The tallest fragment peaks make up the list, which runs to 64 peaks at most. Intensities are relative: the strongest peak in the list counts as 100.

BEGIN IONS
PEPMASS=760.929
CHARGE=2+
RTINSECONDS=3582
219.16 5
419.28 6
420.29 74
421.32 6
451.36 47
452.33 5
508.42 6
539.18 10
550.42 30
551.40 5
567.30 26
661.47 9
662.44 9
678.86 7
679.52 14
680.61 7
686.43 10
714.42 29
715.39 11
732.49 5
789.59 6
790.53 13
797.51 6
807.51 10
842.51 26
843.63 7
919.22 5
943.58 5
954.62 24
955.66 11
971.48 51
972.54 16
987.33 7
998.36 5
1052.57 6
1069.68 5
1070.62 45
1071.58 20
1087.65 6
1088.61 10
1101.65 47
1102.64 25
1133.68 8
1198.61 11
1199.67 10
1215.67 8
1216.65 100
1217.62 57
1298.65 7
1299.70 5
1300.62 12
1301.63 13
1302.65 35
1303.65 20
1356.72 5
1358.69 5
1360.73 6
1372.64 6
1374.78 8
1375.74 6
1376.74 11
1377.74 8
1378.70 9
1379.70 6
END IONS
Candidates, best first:
1. [+304.2054]-DFFQEVK[+304.2054] 99%
Matched intensity: 56% | Backbone bonds with an ion: 6 of 6 | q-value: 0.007 | Precursor neutral mass: 1519.843 Da | Stretches of unproven order: none
Fragment ions:
b(1)+ 420.29
b(1)+ isotope 421.32
y(1)+ 451.36
y(1)+ isotope 452.33
y(2)+ 550.42
b(2)+ 567.30
y(3)-H2O+ 661.47
y(3)+ 679.52
y(3)+ isotope 680.61
a(3)+ 686.43
b(3)+ 714.42
b(3)+ isotope 715.39
y(4)-H2O+ 789.59
y(4)-NH3+ 790.53
y(4)+ 807.51
b(4)+ 842.51
b(4)+ isotope 843.63
a(5)+ 943.58
y(5)+ 954.62
y(5)+ isotope 955.66
b(5)+ 971.48
b(5)+ isotope 972.54
b(6)-H2O+ 1052.57
b(6)+ 1070.62
b(6)+ isotope 1071.58
y(6)+ 1101.65
y(6)+ isotope 1102.64

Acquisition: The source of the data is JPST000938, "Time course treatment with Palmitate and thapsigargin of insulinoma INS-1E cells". Sample from Rattus rattus. Peptides were generated by digestion with trypsin. Precursors were fragmented using CID; instrument: LTQ Orbitrap Velos. Fragments were measured at unit resolution, so match them within 0.5 m/z.